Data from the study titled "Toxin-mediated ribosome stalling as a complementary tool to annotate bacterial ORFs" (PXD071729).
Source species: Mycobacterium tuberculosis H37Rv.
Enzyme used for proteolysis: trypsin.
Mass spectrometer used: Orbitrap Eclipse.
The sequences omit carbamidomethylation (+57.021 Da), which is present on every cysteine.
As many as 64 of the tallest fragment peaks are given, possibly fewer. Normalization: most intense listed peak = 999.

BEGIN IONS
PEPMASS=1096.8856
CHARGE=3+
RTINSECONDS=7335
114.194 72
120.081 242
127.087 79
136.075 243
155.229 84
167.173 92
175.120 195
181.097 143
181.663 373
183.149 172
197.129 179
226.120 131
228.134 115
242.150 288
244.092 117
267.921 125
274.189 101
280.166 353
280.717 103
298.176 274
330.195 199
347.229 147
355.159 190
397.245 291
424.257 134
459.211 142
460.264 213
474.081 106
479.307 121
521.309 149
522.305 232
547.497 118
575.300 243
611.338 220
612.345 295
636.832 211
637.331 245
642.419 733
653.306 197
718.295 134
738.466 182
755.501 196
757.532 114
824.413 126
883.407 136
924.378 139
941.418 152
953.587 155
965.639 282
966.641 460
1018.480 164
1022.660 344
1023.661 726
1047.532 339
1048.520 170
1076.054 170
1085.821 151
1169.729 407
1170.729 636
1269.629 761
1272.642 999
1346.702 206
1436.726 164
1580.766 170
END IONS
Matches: {"VFPVLNLAVGGSGGGDPATGSYPQEMLVDWVR": 0.60, "anything else": 0.40}
Annotated peaks:
* 175.120 = y1
* 274.189 = y2
* 460.264 = y3
* 575.300 = y4
* 1047.532 = y8
* 1272.642 = y10
* 636.832 = y10 2+
* 953.587 = b9
* 120.081 = F immonium
* 136.075 = Y immonium
* 637.331 = y10 2+ 13C
Apparently also in the isolation window: IQPTVVVDPDPDGPLMSNEIFGPILPVVTVK (3+), giving b2 242.150, y3 347.229, y6 642.419, y7 755.501, y9 965.639, y10 1022.660, y11 1169.729